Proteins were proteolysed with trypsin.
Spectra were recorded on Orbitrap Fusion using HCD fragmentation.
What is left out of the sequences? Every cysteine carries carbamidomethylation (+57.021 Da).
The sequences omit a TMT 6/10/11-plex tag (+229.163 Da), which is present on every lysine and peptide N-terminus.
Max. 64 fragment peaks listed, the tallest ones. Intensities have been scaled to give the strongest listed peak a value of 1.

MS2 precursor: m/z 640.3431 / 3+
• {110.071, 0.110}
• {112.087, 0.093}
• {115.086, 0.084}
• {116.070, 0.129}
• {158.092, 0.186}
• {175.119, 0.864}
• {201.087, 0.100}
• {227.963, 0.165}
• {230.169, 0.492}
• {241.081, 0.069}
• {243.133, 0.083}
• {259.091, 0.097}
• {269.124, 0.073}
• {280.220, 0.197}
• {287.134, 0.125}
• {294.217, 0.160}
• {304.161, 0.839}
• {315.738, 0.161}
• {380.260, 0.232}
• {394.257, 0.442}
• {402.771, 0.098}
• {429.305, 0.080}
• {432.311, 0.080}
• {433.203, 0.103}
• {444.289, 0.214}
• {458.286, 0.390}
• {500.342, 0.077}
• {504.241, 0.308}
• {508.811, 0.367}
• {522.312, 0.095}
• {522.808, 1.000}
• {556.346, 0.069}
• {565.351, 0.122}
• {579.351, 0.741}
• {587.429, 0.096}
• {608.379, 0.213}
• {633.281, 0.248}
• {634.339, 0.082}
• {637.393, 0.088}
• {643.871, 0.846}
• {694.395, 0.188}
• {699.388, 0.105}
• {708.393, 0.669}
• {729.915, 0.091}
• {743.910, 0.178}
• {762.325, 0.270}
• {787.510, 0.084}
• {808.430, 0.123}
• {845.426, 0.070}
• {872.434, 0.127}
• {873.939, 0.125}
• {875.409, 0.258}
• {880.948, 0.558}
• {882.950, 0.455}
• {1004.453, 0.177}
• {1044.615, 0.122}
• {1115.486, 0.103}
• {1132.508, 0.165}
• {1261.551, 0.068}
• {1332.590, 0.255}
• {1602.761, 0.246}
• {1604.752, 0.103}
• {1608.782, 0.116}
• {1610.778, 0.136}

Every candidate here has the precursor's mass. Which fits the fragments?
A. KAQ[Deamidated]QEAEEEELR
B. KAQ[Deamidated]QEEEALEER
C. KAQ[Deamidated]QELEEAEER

C

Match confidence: 0.99
Marked peaks: 175.119 [y(1)]; 304.161 [y(2)]; 433.203 [y(3)]; 504.241 [y(4)]; 633.281 [y(5)]; 762.325 [y(6)]; 875.409 [y(7)]; 1004.453 [y(8)]; 1132.508 [y(9)]; 1261.551 [y(10)]; 1332.590 [y(11)]; 587.429 [b(1)]; 294.217 [b(1) 2+]; 787.510 [b(3)]; 394.257 [b(3) 2+]; 458.286 [b(4) 2+]; 1044.615 [b(5)]; 522.808 [b(5) 2+]; 579.351 [b(6) 2+]; 643.871 [b(7) 2+]; 708.393 [b(8) 2+]; 743.910 [b(9) 2+]; 808.430 [b(10) 2+]; 158.092 [y(1)-NH3]; 287.134 [y(2)-NH3]; 1115.486 [y(9)-NH3]; 699.388 [b(8)-H2O 2+]; 634.339 [precursor-H2O 3+]; 201.087 [AQ[Deamidated] internal]; 241.081 [EE-H2O internal]; 243.133 [EL internal]; 259.091 [EE internal]; 112.087 [immonium R-NH3]; 230.169 [tag ion]